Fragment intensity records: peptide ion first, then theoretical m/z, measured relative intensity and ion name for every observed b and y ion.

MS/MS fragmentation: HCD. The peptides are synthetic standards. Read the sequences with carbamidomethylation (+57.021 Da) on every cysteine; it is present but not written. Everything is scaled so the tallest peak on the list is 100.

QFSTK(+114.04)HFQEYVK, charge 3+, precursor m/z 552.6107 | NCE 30
147.1128  93 (y1)
246.1812  31 (y2)
276.1343  11 (b2)
407.2107  6 (y6 2+)
409.2445  24 (y3)
475.7402  37 (y7 2+)
538.2871  23 (y4)
559.7725  3 (b8 2+)
596.8091  31 (y8 2+)
647.3329  41 (y9 2+)
666.3457  30 (y5)
690.8489  100 (y10 2+)
705.8255  4 (b10 2+)
755.3597  5 (b11 2+)
764.3832  27 (y11 2+)
813.4141  49 (y6)
950.4730  32 (y7)

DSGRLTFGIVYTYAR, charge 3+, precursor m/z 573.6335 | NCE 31
175.1190  9 (y1)
203.0663  1 (b2)
246.1561  5 (y2)
337.1689  6 (y5 2+)
386.7030  2 (y6 2+)
409.2194  23 (y3)
416.1888  2 (b4)
417.7089  9 (b8 2+)
474.2509  5 (b9 2+)
510.2671  57 (y4)
523.7851  1 (b10 2+)
529.2729  2 (b5)
630.3206  5 (b6)
673.3304  100 (y5)
758.9172  2 (y13 2+)
772.3988  39 (y6)
777.3890  4 (b7)
834.4105  50 (b8)
885.4828  2 (y7)
942.5043  3 (y8)
947.4945  44 (b9)
1046.5629  12 (b10)

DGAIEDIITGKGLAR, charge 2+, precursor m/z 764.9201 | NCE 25
244.0928  80 (b3)
357.1768  40 (b4)
416.2616  40 (y4)
586.8353  40 (y11 2+)
601.2464  40 (b6)
601.3780  40 (y6)
643.3774  60 (y12 2+)
702.4257  80 (y7)
707.4066  80 (y14 2+)
714.3304  40 (b7)
815.5098  100 (y8)
1043.6207  60 (y10)
1172.6633  80 (y11)

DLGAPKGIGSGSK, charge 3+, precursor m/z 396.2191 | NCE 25
147.1128  2 (y1)
229.1183  10 (b2)
286.1397  3 (b3)
291.1663  1 (y3)
367.2138  3 (y8 2+)
378.1983  1 (y4)
415.7402  60 (y9 2+)
435.2198  7 (y5)
451.2587  6 (y10 2+)
479.7694  100 (y11 2+)
536.3115  1 (y12 2+)
548.3038  1 (y6)
605.3253  17 (y7)
733.4203  5 (y8)
830.4730  4 (y9)

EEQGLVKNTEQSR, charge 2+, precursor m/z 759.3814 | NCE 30
390.2096  9 (y3)
444.1725  18 (b4)
557.2566  27 (b5)
566.3094  27 (y10 2+)
620.2998  18 (y5)
630.3387  55 (y11 2+)
656.3250  9 (b6)
694.8600  18 (y12 2+)
734.3428  64 (y6)
862.4377  100 (y7)
961.5061  73 (y8)
1074.5902  9 (y9)
1131.6117  36 (y10)

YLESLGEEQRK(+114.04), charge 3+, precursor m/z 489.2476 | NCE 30
261.1557  13 (y1)
277.1547  43 (b2)
402.2039  13 (y5 2+)
406.1973  6 (b3)
417.2568  17 (y2)
430.7147  16 (y6 2+)
487.2567  22 (y7 2+)
493.2293  8 (b4)
530.7727  14 (y8 2+)
545.3154  39 (y3)
595.2940  16 (y9 2+)
606.3134  3 (b5)
651.8361  7 (y10 2+)
674.3580  58 (y4)
803.4006  47 (y5)
860.4221  100 (y6)
973.5061  15 (y7)
1060.5382  11 (y8)

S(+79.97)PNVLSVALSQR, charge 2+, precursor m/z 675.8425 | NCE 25
175.1190  4 (y1)
265.0584  6 (b2)
303.1775  4 (y2)
379.1013  8 (b3)
390.2096  22 (y3)
478.1697  41 (b4)
486.7955  2 (y9 2+)
503.2936  14 (y4)
543.8170  2 (y10 2+)
574.3307  38 (y5)
591.2538  11 (b5)
592.3433  6 (y11 2+)
673.3992  21 (y6)
678.2858  2 (b6)
760.4312  76 (y7)
848.3914  2 (b8)
873.5153  100 (y8)
961.4754  2 (b9)
972.5837  40 (y9)
1086.6266  4 (y10)